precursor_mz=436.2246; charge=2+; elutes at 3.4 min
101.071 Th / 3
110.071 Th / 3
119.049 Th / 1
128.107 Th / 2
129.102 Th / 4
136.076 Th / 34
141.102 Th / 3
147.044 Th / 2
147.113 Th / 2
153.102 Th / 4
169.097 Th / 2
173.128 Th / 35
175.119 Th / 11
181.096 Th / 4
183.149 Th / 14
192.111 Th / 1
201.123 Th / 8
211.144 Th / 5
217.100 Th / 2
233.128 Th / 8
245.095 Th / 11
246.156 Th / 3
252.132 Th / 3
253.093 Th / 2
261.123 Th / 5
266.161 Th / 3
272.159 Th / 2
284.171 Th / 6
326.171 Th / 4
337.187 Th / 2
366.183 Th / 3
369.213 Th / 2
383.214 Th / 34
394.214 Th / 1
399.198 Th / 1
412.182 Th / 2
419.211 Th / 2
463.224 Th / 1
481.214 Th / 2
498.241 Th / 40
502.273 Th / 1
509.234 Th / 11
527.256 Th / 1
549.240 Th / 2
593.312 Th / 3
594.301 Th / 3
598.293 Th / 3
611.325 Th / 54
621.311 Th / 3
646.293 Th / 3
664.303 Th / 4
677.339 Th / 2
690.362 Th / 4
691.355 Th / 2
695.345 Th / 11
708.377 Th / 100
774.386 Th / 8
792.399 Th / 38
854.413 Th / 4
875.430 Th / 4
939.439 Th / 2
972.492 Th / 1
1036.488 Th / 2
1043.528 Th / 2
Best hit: YPLDHAR
Match probability: 50%
Other contenders: YPIDHAR 50%
Mass alone cannot separate the I and L versions.
Precursor neutral mass: 870.435 Da
Explained peaks for the leading candidate:
110.071,imm(H)
136.076,imm(Y)
175.119,y1
183.149,internal-PL-CO
211.144,internal-PL
233.128,a2
246.156,y2
253.093,internal-DH
261.123,b2
326.171,internal-PLD
383.214,y3
481.214,y4-NH3
498.241,y4
593.312,y5-H2O
594.301,y5-NH3
611.325,y5
690.362,y6-H2O
691.355,y6-NH3
708.377,y6

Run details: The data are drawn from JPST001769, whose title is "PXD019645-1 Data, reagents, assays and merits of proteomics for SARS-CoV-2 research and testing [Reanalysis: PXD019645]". The enzyme used for digestion was trypsin. For these measurements the instrument was Orbitrap Fusion Lumos.